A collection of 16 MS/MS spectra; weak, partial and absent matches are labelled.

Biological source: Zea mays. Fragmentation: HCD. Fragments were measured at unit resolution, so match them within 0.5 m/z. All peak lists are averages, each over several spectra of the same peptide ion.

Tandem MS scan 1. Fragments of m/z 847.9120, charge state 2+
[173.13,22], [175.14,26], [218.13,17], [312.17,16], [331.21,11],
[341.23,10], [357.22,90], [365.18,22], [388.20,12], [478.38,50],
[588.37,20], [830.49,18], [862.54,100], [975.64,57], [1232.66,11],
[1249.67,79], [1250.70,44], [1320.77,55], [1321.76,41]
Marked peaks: y8 = 862.54, b4-H2O = 357.22, y11 = 1249.67, y9 = 975.64, y12 = 1320.77, y4 = 478.38, y11 iso1 = 1250.70, y12 iso1 = 1321.76, a2 = 175.14, y3 = 365.18, y5-H2O = 588.37, y2 = 218.13, y11-NH3 = 1232.66
ID: DSTAAC[Carbamidomethyl]NLNAAQLFAK
P(correct): 90%

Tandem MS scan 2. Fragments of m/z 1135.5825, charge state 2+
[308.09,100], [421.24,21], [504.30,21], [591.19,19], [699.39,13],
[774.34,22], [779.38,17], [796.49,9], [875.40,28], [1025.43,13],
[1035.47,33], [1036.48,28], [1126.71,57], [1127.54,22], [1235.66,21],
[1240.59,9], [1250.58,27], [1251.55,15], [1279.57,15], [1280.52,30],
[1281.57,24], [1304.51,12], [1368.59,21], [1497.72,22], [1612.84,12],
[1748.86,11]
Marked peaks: b3 = 308.09, p-H2O 2+ = 1126.71, b8 = 875.40, b7 = 774.34, b5-H2O = 504.30, b4 = 421.24, y6-H2O = 779.38, y14 = 1748.86
ID: AHVLTHDTGYHQLVSHWLR
P(correct): 90%

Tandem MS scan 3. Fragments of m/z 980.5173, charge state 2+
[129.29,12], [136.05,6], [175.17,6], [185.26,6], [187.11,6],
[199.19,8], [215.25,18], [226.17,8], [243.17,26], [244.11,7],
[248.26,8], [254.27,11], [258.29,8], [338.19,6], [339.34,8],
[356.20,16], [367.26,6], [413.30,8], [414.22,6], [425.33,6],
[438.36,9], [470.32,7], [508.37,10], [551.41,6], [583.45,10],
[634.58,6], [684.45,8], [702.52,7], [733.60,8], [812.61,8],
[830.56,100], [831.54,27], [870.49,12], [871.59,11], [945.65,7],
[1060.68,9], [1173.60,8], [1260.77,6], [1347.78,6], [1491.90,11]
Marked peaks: y7 = 830.56, y7 iso1 = 831.54, b2 = 243.17, a2 = 215.25, b3 = 356.20, y1-H2O = 129.29, y14 = 1491.90, y4 or b5-H2O = 508.37, y9 = 1060.68, b2-NH3 = 226.17, y7-H2O = 812.61, y2 = 248.26, y10 = 1173.60, y6 = 733.60, b3-NH3 = 339.34, y8 = 945.65, b3-H2O = 338.19, y12 = 1347.78, y11 = 1260.77
ID: EIILGSSSLDDPPQFITK
P(correct): 99%

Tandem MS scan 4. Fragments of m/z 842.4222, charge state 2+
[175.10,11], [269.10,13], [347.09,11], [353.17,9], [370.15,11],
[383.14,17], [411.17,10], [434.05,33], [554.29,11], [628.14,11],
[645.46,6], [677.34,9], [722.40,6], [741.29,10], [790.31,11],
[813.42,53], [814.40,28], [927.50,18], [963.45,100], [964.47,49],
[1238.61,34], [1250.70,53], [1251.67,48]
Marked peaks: y9 = 813.42, y13 = 1250.70, y13 iso1 = 1251.67, b4 = 434.05, y9 iso1 = 814.40, b3-H2O = 269.10, b6-NH3 = 628.14, b7-NH3 = 741.29, b6 = 645.46
ID: DGNM[Oxidation]PNLILSGPPGTGK
P(correct): 60%

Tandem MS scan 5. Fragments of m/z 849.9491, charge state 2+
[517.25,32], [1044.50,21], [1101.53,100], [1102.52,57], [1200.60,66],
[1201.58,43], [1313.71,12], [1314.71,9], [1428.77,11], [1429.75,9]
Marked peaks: y10 = 1101.53, y11 = 1200.60, y10 iso1 = 1102.52, y11 iso1 = 1201.58, y4 = 517.25, y9 = 1044.50, y12 = 1313.71, y13 = 1428.77, y12 iso1 = 1314.71, y13 iso1 = 1429.75
ID: AAGADIVGGEDLIEQIK
P(correct): 90%

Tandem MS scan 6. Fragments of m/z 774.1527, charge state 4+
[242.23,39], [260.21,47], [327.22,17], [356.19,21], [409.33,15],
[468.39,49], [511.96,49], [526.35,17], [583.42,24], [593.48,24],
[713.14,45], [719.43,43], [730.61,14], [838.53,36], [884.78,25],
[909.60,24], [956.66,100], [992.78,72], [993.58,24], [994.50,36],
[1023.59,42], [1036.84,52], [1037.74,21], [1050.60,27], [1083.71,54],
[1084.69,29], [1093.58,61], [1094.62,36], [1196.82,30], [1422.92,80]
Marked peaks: y13 = 1422.92, b11 = 1093.58, y10 = 1083.71, y19 2+ = 1036.84, b10 2+ = 511.96, y2 = 260.21, b14 2+ or b8-H2O = 719.43, y2-H2O = 242.23, b11 iso1 = 1094.62, y11 = 1196.82, y10 iso1 = 1084.69, y16-H2O 2+ or b17 2+ = 884.78, y6-NH3 = 583.42, b6 = 593.48
ID: AIVGHDGSVWAQSESFPELKPEEVAGIIK
P(correct): 90%

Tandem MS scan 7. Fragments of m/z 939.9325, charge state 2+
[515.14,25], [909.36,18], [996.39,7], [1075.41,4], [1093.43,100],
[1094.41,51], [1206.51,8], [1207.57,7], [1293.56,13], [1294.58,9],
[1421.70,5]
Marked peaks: y11 = 1093.43, y11 iso1 = 1094.41, b6 = 515.14, y9 = 909.36, y13 = 1293.56, y13 iso1 = 1294.58, y12 = 1206.51, y12 iso1 = 1207.57, y10 = 996.39, y15 = 1421.70, y11-H2O = 1075.41
ID: [Acetyl]-AASGEGASLPSPAGGEDAHR
P(correct): 90%

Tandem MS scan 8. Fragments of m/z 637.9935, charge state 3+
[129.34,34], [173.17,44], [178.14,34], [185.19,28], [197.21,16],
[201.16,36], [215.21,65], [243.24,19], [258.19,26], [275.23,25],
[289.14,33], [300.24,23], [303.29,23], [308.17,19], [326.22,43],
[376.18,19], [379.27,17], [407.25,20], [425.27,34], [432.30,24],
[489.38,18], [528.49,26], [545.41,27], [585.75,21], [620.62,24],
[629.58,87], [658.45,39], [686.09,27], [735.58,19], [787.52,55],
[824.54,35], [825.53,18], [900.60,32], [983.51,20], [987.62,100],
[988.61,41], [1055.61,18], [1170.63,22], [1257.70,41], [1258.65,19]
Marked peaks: y12 2+ = 629.58, a2 = 215.21, b3-H2O = 326.22, y12 = 1257.70, y7 = 824.54, b4-H2O = 425.27, y13 2+ = 686.09, y10 2+ = 528.49, y2-NH3 = 258.19, y2 = 275.23, y12-H2O 2+ = 620.62, y11 = 1170.63, y11 2+ = 585.75, b10-H2O = 983.51, y12 iso1 = 1258.65, y14 2+ = 735.58, b2 = 243.24, y7 iso1 = 825.53, y4 = 489.38, y10 = 1055.61
ID: EITVVISN[Deamidated]GSSPTHVDQK
P(correct): 99%

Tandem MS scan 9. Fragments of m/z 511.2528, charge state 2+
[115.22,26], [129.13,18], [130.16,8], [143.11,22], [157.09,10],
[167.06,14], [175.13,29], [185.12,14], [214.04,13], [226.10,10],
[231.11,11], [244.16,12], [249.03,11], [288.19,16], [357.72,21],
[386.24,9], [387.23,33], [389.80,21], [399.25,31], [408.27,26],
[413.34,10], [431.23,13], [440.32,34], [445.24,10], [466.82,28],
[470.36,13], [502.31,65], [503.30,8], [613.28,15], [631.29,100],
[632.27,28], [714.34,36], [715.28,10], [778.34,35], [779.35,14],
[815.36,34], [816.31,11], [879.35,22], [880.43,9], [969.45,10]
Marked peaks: y5 = 631.29, y6 = 778.34, y7 2+ = 440.32, y3 = 387.23, y1 = 175.13, y8-H2O 2+ = 466.82, y5 iso1 = 632.27, y7 = 879.35, b2 = 143.11, y6 2+ = 389.80, y2 = 288.19, y5-H2O = 613.28, y6 iso1 = 779.35, b3 = 244.16, b3-H2O = 226.10, y1-H2O = 157.09, y7 iso1 = 880.43
ID: AATM[Oxidation]EDVLR
P(correct): 99%

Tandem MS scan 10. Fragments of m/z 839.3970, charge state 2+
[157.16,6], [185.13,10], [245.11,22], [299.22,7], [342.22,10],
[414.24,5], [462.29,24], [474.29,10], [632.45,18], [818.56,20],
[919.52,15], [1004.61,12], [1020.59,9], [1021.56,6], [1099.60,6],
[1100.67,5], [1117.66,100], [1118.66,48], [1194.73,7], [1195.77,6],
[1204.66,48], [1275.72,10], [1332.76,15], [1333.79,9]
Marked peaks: y9 = 1117.66, y10 = 1204.66, y9 iso1 = 1118.66, y3 = 462.29, b2 = 245.11, y6 = 818.56, y5 = 632.45, y12 = 1332.76, y7 = 919.52, y11 = 1275.72, b5 = 474.29, y8 = 1020.59, y12 iso1 = 1333.79, y1-H2O = 157.16, y8 iso1 = 1021.56
ID: DETGASPTTWAVWTR
P(correct): 99%

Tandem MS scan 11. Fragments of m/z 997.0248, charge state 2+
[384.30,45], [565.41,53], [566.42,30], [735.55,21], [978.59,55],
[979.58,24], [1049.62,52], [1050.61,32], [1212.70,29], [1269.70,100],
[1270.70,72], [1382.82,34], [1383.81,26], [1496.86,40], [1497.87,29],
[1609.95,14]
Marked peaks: y13 = 1269.70, y13 iso1 = 1270.70, y10 = 978.59, y5 = 565.41, y11 = 1049.62, b5 = 384.30, y15 = 1496.86, y14 = 1382.82, y11 iso1 = 1050.61, y12 = 1212.70, y14 iso1 = 1383.81, y10 iso1 = 979.58, y7 = 735.55, y16 = 1609.95
ID: AGLAALNLGYAGGEAVSTMVK
P(correct): 90%

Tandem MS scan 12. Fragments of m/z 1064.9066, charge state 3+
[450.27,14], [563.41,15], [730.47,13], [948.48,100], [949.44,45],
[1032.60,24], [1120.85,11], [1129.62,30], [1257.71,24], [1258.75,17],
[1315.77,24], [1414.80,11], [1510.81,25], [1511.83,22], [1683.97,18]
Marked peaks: y10 = 948.48, y10 iso1 = 949.44, y16 = 1510.81, y13 = 1257.71, y16 iso1 = 1511.83, y13 iso1 = 1258.75, y23 2+ = 1120.85
ID: ELEVGALAAVGAHHDVLPVGPVLPSGGDAGIFK
P(correct): 60%

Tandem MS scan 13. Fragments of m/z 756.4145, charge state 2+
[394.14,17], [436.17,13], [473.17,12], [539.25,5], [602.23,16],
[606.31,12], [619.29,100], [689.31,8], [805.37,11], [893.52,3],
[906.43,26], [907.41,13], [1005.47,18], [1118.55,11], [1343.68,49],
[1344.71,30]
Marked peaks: y6 = 619.29, y14 = 1343.68, y14 iso1 = 1344.71, y9 = 906.43, y10 = 1005.47, b5 = 394.14, y6-NH3 = 602.23, y9 iso1 = 907.41, b7 = 606.31, y11 = 1118.55, y8 = 805.37, b8-H2O = 689.31, b10 = 893.52
ID: APPGALVTSVPGFGNK
P(correct): 90%

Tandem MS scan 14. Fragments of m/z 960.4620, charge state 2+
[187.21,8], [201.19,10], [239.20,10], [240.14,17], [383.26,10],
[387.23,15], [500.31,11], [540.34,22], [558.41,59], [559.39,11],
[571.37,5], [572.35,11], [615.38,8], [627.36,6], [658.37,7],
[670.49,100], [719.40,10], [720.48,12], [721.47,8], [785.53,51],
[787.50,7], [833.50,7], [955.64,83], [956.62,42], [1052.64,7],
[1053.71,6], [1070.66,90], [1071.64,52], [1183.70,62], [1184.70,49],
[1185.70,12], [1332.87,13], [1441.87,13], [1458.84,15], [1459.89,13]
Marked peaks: y6 = 670.49, y10 = 1070.66, y9 = 955.64, y11 = 1183.70, y10 iso1 = 1071.64, y7 = 785.53, y11 iso1 = 1184.70, y9 iso1 = 956.62, y5-NH3 = 540.34, y13 = 1458.84, y13-NH3 = 1441.87, y13 iso1 = 1459.89, b6-NH3 = 720.48, b5-H2O = 572.35, b6-H2O = 719.40, b7-NH3 = 833.50, y10-H2O = 1052.64
ID: DSMQQFIDGLDIPGEVR
P(correct): 90%

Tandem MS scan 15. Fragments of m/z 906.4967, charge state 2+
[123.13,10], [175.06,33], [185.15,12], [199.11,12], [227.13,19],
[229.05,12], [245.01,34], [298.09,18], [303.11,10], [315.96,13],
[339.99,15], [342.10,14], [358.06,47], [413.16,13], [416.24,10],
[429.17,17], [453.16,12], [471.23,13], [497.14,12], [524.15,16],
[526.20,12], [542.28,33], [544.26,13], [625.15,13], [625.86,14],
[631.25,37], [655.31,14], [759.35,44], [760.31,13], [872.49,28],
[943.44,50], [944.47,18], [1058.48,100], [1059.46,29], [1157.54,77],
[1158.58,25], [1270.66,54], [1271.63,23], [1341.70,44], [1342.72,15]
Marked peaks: y9 = 1058.48, y10 = 1157.54, y11 = 1270.66, y8 = 943.44, b3 = 358.06, y6 = 759.35, y12 = 1341.70, y5 = 631.25, b2 = 245.01, b5 = 542.28, y1 = 175.06, y9 iso1 = 1059.46, y7 = 872.49, y10 iso1 = 1158.58, y11 iso1 = 1271.63, b2-H2O = 227.13, y8 iso1 = 944.47, b5-H2O = 524.15, y12 iso1 = 1342.72, b3-H2O = 339.99, b6 = 655.31, b4 = 471.23, y4 = 544.26, y6 iso1 = 760.31, b4-H2O = 453.16, y4-H2O = 526.20, y3 = 416.24, y2 = 303.11
ID: EDLLALVDALQSQIQR
P(correct): 99%

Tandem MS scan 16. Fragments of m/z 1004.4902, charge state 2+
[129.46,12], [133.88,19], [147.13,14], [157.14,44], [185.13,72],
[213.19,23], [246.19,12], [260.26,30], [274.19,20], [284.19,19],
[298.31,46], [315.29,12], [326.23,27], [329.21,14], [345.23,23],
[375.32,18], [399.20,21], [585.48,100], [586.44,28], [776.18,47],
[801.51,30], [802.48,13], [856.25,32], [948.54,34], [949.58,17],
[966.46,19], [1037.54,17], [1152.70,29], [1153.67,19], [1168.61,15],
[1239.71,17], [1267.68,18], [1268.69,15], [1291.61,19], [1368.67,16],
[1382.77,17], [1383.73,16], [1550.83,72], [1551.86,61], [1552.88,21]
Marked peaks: y5 = 585.48, b2 = 185.13, y14 = 1550.83, y14 iso1 = 1551.86, y14 2+ = 776.18, b3 = 298.31, a2 = 157.14, y8 = 948.54, y15 2+ or b8 = 856.25, y7 = 801.51, y2 = 260.26, y10 = 1152.70, y5 iso1 = 586.44, y10 iso1 = 1153.67, y11 = 1267.68, y3 = 375.32, y12 = 1382.77, y8 iso1 = 949.58, y12 iso1 = 1383.73, y11 iso1 = 1268.69, y1 = 147.13, y7 iso1 = 802.48
ID: AIIC[Carbamidomethyl]PADDGFFSEPIDLK
P(correct): 99%